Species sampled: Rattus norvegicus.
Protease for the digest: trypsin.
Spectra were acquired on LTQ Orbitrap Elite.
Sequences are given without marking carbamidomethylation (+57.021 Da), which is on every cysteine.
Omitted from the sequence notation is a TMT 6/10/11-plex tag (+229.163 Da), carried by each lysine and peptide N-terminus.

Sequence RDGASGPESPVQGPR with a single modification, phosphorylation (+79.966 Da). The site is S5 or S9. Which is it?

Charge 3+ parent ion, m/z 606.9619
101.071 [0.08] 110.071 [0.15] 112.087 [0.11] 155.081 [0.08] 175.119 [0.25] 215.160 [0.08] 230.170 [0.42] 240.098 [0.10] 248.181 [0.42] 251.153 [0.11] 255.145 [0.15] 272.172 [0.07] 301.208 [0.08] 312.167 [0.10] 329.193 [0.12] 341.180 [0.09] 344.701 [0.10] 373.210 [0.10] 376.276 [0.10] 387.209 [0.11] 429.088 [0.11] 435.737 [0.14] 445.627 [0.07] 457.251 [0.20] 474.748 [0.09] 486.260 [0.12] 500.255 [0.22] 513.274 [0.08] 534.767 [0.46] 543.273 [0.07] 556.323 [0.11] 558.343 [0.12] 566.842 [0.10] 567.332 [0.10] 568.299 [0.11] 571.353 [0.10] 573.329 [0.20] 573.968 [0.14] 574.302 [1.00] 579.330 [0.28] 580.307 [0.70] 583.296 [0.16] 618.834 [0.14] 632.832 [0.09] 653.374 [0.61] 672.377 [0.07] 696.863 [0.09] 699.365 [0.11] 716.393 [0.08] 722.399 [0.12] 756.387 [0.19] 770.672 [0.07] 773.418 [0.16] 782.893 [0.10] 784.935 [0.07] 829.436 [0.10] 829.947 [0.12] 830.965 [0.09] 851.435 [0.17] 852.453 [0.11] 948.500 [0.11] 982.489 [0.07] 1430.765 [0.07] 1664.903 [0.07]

Localized to S9: RDGASGPES[Phospho]PVQGPR. Localization to S9 is in line with b7^2+ at 435.737, b8^2+ at 500.255 and b6 at 773.418; localization to S5 is not.

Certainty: confident
Interpreted peaks: y1 (175.12), y2 (272.17), y3 (329.19), y4 (457.25), y5 (556.32), y6 (653.37), b2^2+ (251.15), b5 (716.39), b6 (773.42), b6^2+ (387.21), b7^2+ (435.74), b8^2+ (500.26), y2-NH3 (255.15), y3-NH3 (312.17), y7-H3PO4 (722.40), y8-H3PO4 (851.44), y9-H3PO4 (948.50), y9-H3PO4^2+ (474.75), b5-NH3 (699.37), b6-NH3 (756.39), b7-H2O (852.45), b8-NH3 (982.49), b9-H3PO4^2+ (534.77), b10-H3PO4^2+ (583.30), b11-H3PO4^2+ (632.83), b12-H3PO4^2+ (696.86), p-H3PO4^3+ (574.30), int GP (155.08), Q immonium (101.07), R-NH3 immonium (112.09), whole tag (230.17)